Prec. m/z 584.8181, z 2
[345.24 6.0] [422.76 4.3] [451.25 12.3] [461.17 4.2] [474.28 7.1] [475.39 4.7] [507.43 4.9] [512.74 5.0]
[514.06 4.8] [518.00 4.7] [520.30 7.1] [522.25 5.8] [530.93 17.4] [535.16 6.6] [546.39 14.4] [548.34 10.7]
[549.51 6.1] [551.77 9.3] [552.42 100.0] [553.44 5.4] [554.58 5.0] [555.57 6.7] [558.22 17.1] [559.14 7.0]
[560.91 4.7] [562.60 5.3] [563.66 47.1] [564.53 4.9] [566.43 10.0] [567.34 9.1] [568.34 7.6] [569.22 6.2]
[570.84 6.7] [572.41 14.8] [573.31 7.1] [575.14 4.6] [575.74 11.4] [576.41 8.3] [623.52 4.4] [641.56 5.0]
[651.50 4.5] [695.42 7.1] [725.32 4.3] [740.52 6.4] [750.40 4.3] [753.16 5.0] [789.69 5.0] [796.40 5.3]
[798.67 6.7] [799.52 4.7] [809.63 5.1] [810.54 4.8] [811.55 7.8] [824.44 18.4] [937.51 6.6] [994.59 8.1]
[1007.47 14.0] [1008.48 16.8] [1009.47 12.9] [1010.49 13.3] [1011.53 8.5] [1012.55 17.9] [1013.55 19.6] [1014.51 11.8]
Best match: [TMTpro]-NFEELGR
Confidence: 90%
Could also be: none in contention
Mods: a TMTpro tag on the N-terminus | Calculated mass: 1167.6209 Da | Precursor mass error: +0.7 ppm | Matched intensity: 14% | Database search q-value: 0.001 | Source protein: Carotenoid-cleaving dioxygenase, mitochondrial (BCO2, Q9BYV7) | Protein positions: 555-561
Annotated peaks:
y(3): 345.24
y(4): 474.28
b(2)-H2O: 548.34
b(2): 566.43
p-H2O^2: 575.74
b(3): 695.42
y(6): 750.40
b(4): 824.44
b(5): 937.51
b(6): 994.59

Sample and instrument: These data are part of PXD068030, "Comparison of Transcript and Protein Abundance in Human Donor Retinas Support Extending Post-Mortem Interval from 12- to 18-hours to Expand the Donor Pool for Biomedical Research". The sample comes from Homo sapiens. Recorded for this sample: material: retina (macular punch inferior to fovea); mixed in multiplex: post-mortem interval 12 h and 18 h, 7 donors; fraction: high pH fraction 21% acetonitrile. Protease: trypsin. Setup: Orbitrap Eclipse, CID. Fragment masses are of low resolution, good to about 0.5 m/z.